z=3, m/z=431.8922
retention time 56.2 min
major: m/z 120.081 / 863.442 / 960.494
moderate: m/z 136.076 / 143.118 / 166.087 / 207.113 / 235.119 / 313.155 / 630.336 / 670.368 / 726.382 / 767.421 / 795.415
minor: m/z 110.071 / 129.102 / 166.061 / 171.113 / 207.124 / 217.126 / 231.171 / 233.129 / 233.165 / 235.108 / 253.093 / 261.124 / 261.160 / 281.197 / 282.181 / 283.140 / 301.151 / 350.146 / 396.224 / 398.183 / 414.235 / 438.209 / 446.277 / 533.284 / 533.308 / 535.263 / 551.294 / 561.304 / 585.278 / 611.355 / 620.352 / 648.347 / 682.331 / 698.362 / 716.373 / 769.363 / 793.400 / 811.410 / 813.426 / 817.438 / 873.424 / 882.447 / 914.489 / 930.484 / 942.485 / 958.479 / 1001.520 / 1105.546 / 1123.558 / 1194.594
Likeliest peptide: VAYPHDGKIFF, 0.99
Modified residues: none | Formula: C64H88N14O15 | Theoretical neutral mass: 1292.6554 Da | Precursor mass error: -0.5 ppm | Backbone bonds with an ion: 8 of 10 | Measured neutral mass: 1292.655 Da
Annotation:
imm. H	110.071
imm. F	120.081
imm. Y	136.076
a2	143.118
y1	166.087
b2	171.113
internal AY-CO	207.113
internal PH-CO	207.124
internal YP-CO	233.129
internal IF-CO	233.165
internal AY	235.108
internal PH	235.119
internal HD	253.093
internal YP	261.124
internal IF	261.160
internal DGK	301.151
y2	313.155
internal PHD	350.146
internal YPH	398.183
internal DGKI	414.235
internal HDGK	438.209
internal GKIF	446.277
internal PHDGK	535.263
y5	611.355
internal PHDGKI	648.347
y6	726.382
y7	863.442
y8-H2O	942.485
y8	960.494
y9-H2O	1105.546
y9	1123.558
y10	1194.594

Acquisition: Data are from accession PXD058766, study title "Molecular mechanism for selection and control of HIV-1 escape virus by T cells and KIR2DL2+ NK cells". Species listed for the study: Homo sapiens and Human immunodeficiency virus 1. Recorded for this sample: strain: CD4.221-C*12:02; material: B lymphoblastoid cells; treatment: HIV-1 NL4-3 PolV472A infection; genotype: virus Pol V472A mutant; time: 3 days post infection; extract: HLA class I peptides (W6/32 immunoprecipitation); fraction: even fraction pool. Sample preparation did not include digestion with a protease. The measurements were made on Q Exactive HF.